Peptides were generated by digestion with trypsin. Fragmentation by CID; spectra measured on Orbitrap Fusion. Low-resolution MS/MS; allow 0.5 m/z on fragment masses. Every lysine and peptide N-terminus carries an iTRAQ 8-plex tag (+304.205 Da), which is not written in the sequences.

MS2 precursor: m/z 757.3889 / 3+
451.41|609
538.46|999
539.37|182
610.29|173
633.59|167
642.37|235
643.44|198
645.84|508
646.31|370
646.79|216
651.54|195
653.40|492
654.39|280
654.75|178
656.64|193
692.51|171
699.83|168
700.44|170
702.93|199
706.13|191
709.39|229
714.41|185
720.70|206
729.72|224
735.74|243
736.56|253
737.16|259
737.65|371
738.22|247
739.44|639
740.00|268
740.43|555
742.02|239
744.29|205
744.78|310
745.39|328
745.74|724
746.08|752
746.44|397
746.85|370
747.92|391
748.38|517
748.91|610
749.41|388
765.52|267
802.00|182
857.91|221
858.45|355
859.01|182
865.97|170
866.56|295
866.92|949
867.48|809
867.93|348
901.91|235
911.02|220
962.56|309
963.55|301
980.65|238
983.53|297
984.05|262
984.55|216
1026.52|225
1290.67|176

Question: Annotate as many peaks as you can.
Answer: 538.46 y2, 866.92 b13^2+, 451.41 y1, 645.84 b9^2+, 962.56 b6, 866.56 y5, 765.52 y4, 980.65 y6, 702.93 b10^2+, 651.54 y3, 539.37 y2 M+1, 1290.67 b9, 610.29 b8^2+, 633.59 b3 or y3-H2O

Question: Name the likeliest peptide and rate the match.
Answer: QAEEAEEQANTNLSK (0.99)

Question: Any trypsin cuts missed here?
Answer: No.